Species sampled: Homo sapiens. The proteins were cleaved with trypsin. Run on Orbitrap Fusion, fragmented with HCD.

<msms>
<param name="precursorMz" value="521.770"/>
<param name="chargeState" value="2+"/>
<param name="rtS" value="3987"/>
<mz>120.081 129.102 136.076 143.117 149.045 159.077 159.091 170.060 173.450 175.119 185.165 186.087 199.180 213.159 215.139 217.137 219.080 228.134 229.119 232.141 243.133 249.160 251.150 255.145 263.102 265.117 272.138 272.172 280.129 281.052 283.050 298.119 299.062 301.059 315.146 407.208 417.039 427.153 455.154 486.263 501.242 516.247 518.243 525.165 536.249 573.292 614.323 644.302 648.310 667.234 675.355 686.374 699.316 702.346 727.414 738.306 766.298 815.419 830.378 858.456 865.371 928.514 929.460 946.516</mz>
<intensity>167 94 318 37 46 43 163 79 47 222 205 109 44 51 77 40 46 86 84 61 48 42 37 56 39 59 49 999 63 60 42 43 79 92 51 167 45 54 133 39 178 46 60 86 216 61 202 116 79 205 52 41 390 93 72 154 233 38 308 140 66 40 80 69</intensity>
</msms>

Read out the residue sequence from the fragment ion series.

The precursor ion (m/z 521.770, charge 2+) has a neutral mass of 1041.525 Da.

y series | from C-terminus | start H2O + H+ (19.018):
y1 175.119: +156.101 = R
y2 272.172: +97.053 = P
y4 516.247: +244.075 = a gap consistent with D + E, or M(+15.99) + P
y5 644.302: +128.055 = Q
y6 830.378: +186.076 = W
y7 929.460: +99.082 = V
Taking the last y ion from MH+ leaves 113.07 = L/I

Result: LVWQ(244.075 Da)PR, incomplete where a mass is shown. I and L are not distinguished.

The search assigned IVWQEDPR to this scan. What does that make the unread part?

244.075 Da is ED, whose residues add up to 244.070.
Calculated mass 1041.524 Da; observed 1041.525 Da.

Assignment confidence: 0.99
Marked peaks:
ion	m/z
y1+ +R	175.119
y2+ +P	272.172
y4+ +ED	516.247
y5+ +Q	644.302
y6+ +W	830.378
y7+ +V	929.460
b2+ +IV	213.159
y2-NH3+	255.145
a2+	185.165
immonium W	159.091
Likely also present: SDDHPDVVYETMR, 3+, precursor 521.90. Ions: y3+ 407.208, b4+ 455.154, y4+ 536.249, b6+ 667.234, y5+ 699.316, b7+ 766.298, b8+ 865.371